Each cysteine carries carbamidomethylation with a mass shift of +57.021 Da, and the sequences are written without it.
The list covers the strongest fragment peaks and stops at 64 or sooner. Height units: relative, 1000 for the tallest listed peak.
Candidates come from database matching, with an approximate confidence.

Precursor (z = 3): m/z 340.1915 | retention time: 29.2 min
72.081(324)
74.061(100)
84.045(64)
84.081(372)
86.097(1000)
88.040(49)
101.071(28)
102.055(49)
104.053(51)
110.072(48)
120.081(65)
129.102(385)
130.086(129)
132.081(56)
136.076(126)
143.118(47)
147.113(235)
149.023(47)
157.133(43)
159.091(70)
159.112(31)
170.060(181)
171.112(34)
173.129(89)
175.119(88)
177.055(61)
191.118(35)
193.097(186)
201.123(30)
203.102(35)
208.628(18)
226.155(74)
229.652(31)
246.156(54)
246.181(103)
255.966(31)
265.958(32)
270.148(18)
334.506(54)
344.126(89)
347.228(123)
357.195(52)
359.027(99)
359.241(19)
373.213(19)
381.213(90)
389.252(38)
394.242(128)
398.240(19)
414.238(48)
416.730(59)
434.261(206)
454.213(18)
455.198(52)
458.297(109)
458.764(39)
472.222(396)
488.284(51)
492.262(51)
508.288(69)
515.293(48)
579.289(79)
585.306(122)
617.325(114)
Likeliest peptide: KPMDLSTVK
Probability: 99%
Calculated mass: 1017.5529 Da
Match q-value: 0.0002
Protein match: E3 ubiquitin-protein ligase TRIM33 (TRIM33, Q9UPN9)
Measured neutral mass: 1017.553 Da
Order not shown by the fragments: K1-P2
Annotated peaks: 72.081: immonium V | 74.061: y1++ | 84.081: immonium K-NH3 | 86.097: immonium L/I | 88.040: immonium D | 104.053: immonium M | 129.102: y1-H2O+ | 130.086: y1-NH3+ | 147.113: y1+ | 173.129: internal LS-CO | 201.123: internal LS | 208.628: y4-H2O++ | 226.155: b2+ | 246.181: y2+ | 344.126: internal PMD | 347.228: y3+ | 357.195: b3+ | 434.261: y4+ | 454.213: b4-H2O+ | 455.198: b4-NH3+ | 472.222: b4+ | 585.306: b5+

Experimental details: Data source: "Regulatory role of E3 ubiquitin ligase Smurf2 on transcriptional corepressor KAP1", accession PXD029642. Source species: Homo sapiens. Sample conditions: strain: HEK293T; material: cells; genotype: FLAG-KAP1 overexpression. Digestion protease: trypsin. Acquired on Q Exactive with HCD.